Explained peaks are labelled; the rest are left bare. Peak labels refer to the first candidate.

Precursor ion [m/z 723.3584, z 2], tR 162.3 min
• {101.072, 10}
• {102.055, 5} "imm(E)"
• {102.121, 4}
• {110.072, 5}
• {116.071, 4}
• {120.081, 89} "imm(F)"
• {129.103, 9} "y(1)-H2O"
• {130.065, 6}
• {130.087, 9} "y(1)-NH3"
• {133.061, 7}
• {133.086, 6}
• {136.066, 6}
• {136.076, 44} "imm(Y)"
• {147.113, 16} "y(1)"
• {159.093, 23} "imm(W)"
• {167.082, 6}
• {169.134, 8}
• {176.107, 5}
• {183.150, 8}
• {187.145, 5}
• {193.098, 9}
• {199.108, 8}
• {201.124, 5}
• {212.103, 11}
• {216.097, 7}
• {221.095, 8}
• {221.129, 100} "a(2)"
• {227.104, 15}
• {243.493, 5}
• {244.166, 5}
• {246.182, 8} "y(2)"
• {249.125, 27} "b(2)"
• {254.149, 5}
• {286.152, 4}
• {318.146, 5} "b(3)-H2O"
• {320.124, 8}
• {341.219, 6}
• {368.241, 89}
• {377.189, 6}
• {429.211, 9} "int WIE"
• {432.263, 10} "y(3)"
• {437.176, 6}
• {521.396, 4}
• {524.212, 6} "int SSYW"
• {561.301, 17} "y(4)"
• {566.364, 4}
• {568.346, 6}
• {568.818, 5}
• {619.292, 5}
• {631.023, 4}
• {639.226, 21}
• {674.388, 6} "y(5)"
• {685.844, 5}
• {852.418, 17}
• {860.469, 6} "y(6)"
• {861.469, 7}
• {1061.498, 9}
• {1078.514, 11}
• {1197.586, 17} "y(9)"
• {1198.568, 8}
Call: TFSSYWIEWVK
Probability: 99%
Alternatives: nothing close
Error: -0.3 ppm
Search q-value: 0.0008
Precursor neutral mass: 1444.702 Da
Order taken from the database: T1-F2, S3-Y5

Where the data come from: Digested with trypsin. The spectra come from Q Exactive HF, and fragmentation was by HCD.